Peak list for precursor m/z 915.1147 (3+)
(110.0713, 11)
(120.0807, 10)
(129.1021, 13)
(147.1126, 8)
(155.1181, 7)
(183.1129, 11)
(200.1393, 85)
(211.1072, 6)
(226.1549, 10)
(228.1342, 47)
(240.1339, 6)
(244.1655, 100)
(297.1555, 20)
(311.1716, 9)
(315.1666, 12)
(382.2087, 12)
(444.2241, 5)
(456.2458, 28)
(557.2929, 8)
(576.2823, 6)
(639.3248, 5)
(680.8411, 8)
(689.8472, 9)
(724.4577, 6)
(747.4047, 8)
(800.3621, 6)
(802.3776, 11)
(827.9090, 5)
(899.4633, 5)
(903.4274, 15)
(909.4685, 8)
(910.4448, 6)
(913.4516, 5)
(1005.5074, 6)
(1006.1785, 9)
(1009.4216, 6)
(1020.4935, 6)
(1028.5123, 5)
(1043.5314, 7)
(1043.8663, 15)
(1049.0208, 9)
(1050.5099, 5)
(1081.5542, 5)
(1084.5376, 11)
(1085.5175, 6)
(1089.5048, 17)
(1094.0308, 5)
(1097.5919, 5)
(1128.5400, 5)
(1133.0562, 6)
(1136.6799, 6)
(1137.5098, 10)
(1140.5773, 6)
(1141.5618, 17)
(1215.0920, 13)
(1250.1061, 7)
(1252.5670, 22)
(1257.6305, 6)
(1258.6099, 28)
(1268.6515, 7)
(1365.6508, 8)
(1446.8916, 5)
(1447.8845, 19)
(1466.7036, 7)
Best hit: NLSFNASGHVLHTIYWTNMTPDPK
Conf.: 0.99
PTMs: none | Elemental formula: C124H183N33O36S | Calculated mass: 2742.3224 Da | Mass error: -0.1 ppm | Species: Akkermansia muciniphila | Precursor neutral mass: 2742.322 Da
Peaks accounted for:
y2	244.1655
a2	200.1393
b2	228.1342
y4	456.2458
y22++	1258.6099
y10	1252.5670
b3-H2O	297.1555
y20++	1141.5618
y9	1089.5048
y8	903.4274
y1-H2O	129.1021
y21++	1215.0920
b3	315.1666
y19++	1084.5376
y7	802.3776
immonium H	110.0713
y2-H2O	226.1549
immonium F	120.0807
y18++	1049.0208
b13++	689.8472
y11	1365.6508
b13-H2O++	680.8411
y5	557.2929
y1	147.1126
y22-NH3++	1250.1061
y12	1466.7036
b19-NH3++	1085.5175
y20-NH3++	1133.0562
y17++	1005.5074
b5	576.2823
b2-NH3	211.1072
b11	1140.5773
b4-H2O	444.2241
b19++	1094.0308
b12++	639.3248
b18++	1028.5123
y15-H2O++	899.4633

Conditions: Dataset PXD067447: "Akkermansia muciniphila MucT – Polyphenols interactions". The sample under study is from Akkermansia muciniphila ATCC BAA-835. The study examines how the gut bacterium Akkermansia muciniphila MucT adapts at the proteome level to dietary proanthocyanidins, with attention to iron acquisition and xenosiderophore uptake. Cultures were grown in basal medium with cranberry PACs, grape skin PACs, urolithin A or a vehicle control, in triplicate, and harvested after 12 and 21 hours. Conditions of this sample: strain: MucT (ATCC BAA-835); material: cells; medium: basal medium; treatment: vehicle control; time: 21 h. Proteins were subjected to digestion with trypsin. Setup: Orbitrap Exploris 480, HCD.